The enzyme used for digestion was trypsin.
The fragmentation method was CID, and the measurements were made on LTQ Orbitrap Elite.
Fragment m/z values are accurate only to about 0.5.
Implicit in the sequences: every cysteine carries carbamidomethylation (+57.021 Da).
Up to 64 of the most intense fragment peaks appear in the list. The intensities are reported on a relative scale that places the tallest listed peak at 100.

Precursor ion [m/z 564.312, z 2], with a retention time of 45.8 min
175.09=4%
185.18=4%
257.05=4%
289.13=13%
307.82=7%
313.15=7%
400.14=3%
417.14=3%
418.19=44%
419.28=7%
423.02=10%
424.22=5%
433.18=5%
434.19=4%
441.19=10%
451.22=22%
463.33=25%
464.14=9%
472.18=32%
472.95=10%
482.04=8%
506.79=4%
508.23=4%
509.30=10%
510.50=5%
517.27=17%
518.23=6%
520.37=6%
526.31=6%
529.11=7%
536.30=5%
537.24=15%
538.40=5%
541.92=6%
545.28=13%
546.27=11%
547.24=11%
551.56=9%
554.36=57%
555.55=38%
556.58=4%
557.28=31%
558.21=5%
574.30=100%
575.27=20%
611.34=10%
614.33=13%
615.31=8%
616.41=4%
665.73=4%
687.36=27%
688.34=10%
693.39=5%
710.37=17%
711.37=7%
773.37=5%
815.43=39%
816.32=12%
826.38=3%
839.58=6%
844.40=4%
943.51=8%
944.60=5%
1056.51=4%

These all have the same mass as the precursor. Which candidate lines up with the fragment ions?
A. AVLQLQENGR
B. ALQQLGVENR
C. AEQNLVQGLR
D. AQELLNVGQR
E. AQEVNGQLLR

Candidate B.

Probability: 0.99
Marked peaks:
175.09	y1
185.18	b2
289.13	y2
313.15	b3
400.14	y3-18
418.19	y3
419.28	y3 isotope
441.19	b4
463.33	y8-18^2
472.18	y8^2
517.27	y4
518.23	y4 isotope
526.31	a5
536.30	b5-18
537.24	b5-17
538.40	b5-17 isotope
554.36	b5
557.28	y5-17
558.21	y5-17 isotope
574.30	y5
575.27	y5 isotope
611.34	b6
687.36	y6
688.34	y6 isotope
693.39	b7-17
710.37	b7
711.37	b7 isotope
815.43	y7
816.32	y7 isotope
839.58	b8
943.51	y8
944.60	y8 isotope
1056.51	y9